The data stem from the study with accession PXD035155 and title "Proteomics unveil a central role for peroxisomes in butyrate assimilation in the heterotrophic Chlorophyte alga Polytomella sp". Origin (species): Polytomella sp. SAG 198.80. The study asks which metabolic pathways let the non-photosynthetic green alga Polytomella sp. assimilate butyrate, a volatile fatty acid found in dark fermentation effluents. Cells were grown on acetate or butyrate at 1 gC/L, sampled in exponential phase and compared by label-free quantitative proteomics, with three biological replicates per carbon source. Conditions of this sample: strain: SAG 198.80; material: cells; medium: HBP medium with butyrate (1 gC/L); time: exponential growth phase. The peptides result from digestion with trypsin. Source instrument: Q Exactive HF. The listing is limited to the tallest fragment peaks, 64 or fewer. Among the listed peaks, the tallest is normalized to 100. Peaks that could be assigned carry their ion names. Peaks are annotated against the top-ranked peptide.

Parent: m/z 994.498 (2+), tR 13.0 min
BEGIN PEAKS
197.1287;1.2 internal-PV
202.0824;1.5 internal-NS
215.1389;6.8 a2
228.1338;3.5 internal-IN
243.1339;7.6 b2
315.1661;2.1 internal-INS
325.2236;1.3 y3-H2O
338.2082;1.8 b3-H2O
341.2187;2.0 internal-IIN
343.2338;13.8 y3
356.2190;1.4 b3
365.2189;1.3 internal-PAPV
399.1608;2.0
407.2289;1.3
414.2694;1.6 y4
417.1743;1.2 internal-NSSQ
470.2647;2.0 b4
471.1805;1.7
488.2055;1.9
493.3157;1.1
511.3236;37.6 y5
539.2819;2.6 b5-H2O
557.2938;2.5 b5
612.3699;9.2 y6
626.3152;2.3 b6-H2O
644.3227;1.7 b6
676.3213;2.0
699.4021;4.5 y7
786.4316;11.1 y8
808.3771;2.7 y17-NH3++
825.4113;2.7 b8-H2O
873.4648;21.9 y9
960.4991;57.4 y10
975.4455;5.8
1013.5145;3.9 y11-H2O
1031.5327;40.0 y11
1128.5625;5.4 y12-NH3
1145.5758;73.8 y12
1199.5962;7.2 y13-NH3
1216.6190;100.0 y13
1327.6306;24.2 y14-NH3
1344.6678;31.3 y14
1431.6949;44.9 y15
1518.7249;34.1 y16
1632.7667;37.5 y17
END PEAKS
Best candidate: EIINSSQANASSSSTPAPVK
Estimated probability: 99%
Modifications: none
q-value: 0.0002
Protein match: Acetyltransferase component of pyruvate dehydrogenase complex (PPAR00522_LOCUS18700, A0A7S0YMC2)
Observed mass: 1986.981 Da